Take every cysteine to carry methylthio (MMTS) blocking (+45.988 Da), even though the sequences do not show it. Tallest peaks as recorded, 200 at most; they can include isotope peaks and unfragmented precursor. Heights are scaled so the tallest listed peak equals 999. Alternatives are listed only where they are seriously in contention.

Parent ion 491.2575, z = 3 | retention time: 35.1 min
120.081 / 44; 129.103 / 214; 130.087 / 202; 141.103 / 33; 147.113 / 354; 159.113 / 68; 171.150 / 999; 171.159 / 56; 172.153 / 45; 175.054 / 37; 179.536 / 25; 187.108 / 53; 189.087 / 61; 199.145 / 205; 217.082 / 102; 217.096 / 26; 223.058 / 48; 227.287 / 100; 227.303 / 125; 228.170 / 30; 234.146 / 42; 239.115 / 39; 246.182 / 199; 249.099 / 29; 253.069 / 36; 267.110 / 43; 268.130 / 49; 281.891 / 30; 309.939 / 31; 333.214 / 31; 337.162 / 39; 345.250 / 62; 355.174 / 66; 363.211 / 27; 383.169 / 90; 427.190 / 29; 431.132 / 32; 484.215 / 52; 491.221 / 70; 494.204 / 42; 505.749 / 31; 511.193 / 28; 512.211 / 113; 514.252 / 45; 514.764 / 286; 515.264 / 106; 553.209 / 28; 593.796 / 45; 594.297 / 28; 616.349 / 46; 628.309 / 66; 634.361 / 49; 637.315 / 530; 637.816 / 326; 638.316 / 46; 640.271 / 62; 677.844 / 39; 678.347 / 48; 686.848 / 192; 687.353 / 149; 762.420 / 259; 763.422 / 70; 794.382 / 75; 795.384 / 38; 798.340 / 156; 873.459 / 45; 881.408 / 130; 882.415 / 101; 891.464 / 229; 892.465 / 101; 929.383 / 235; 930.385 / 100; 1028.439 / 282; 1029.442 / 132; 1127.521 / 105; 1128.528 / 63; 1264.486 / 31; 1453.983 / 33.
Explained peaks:
- 171.150: a2
- 637.315: y13++
- 147.113: y1
- 637.816: y13++ 13C
- 514.764: y10++
- 762.420: y8
- 891.464: y9
- 129.103: y1-H2O
- 199.145: b2
- 130.087: y1-NH3
- 246.182: y2
- 686.848: y14++
- 687.353: y14++ 13C
- 515.264: y10++ 13C
- 1127.521: b12
- 892.465: y9 13C
- 383.169: internal-SGTH
- 763.422: y8 13C
- 159.113: internal-VS-CO
- 628.309: y13-H2O++
- 1128.528: b12 13C
- 345.250: y3
- 187.108: internal-VS
- 634.361: y6
- 678.347: y14-H2O++ 13C
- 616.349: y6-H2O
- 638.316: y13++ 13C2
- 172.153: a2 13C
- 873.459: y9-H2O
- 593.796: y12++
- 267.110: internal-HE
- 677.844: y14-H2O++
- 239.115: internal-TH
- 228.170: y2-H2O
- 249.099: internal-HE-H2O
- 594.297: y12++ 13C
First choice: VVSGTHEGATGMVVK, 99%
PTMs: none; Theoretical neutral mass: 1470.7501 Da; Precursor mass error: +0.4 ppm; Share of listed intensity explained: 66%; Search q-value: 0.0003; From protein: Putative transcription elongation factor SPT5 homolog 1 (At4g08350, Q9STN3); Location: 486-500; Taxon: Arabidopsis thaliana; Stretches of unproven order: G4-T5, G8-A9, T10-M12

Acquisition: Origin (species): Arabidopsis thaliana. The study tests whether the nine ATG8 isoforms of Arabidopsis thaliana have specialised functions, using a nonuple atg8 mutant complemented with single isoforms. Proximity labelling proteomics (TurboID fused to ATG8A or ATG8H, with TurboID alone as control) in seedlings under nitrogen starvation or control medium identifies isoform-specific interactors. Enzyme: trypsin. MS/MS on Orbitrap Exploris 480, fragmentation by HCD.